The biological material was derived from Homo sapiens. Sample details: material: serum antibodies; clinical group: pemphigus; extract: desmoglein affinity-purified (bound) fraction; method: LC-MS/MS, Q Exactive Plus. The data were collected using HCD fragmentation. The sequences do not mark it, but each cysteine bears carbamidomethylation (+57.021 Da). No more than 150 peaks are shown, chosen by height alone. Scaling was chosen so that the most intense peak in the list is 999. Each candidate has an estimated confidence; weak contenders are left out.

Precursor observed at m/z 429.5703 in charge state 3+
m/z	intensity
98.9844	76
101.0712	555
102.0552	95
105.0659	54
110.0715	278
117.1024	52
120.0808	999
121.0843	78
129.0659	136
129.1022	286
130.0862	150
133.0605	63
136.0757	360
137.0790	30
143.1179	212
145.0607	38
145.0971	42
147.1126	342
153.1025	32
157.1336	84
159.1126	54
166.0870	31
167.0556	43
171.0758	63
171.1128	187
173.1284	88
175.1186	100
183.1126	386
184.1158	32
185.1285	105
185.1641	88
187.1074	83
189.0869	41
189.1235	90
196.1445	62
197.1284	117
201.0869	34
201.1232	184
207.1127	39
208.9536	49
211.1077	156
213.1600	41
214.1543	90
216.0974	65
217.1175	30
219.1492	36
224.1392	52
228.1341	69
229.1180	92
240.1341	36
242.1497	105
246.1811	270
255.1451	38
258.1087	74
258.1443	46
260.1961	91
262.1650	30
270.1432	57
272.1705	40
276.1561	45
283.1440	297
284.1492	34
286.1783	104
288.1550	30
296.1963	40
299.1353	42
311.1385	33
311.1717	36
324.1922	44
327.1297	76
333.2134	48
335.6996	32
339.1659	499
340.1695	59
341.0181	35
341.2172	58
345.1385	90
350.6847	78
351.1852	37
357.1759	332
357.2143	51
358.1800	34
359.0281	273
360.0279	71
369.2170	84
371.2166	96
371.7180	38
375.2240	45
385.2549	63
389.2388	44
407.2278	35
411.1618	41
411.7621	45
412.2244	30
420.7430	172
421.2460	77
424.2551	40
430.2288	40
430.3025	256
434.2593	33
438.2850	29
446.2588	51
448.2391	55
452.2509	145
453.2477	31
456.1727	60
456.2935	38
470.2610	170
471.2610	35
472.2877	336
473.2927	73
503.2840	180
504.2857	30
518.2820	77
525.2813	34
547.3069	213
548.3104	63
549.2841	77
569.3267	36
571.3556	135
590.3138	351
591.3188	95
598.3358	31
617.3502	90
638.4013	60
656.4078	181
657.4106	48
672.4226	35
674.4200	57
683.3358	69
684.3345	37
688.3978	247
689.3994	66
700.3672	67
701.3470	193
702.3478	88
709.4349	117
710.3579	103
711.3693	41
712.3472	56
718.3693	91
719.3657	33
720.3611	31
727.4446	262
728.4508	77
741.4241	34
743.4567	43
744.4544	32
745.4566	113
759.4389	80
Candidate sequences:
1. Q[+0.9840]VQLVQSGAEVK (90%)
2. QVQ[+0.9840]LVQSGAEVK (5%)
Mods: deamidation on Q1
Formula: C55H95N15O20
Monoisotopic mass: 1285.6878 Da
Precursor error: +1.0 ppm
Stretches of unproven order: Q1-V2
Fragment ions, taking the likeliest candidate: 147.1126 y(1) +K; 246.1811 y(2) +V; 375.2240 y(3) +E; 446.2588 y(4) +A; 503.2840 y(5) +G; 590.3138 y(6) +S; 718.3693 y(7) +Q; 229.1180 b(2) +Q[+0.9840]V; 357.1759 b(3) +Q; 470.2610 b(4) +L; 569.3267 b(5) +V; 129.1022 y(1)-H2O; 130.0862 y(1)-NH3; 357.2143 y(3)-H2O; 700.3672 y(7)-H2O; 701.3470 y(7)-NH3; 350.6847 y(7)-H2O^2; 211.1077 b(2)-H2O; 339.1659 b(3)-H2O; 452.2509 b(4)-H2O; 102.0552 a(1); 201.1232 a(2); 216.0974 SGA internal; 258.1087 GAE internal; 341.2172 VQL internal; 345.1385 SGAE internal; 101.0712 Q immonium; 340.1695 b(3)-H2O iso1; 351.1852 y(7)-H2O^2 iso1; 358.1800 b(3) iso1; 471.2610 b(4) iso1; 504.2857 y(5) iso1; 591.3188 y(6) iso1; 702.3478 y(7)-NH3 iso1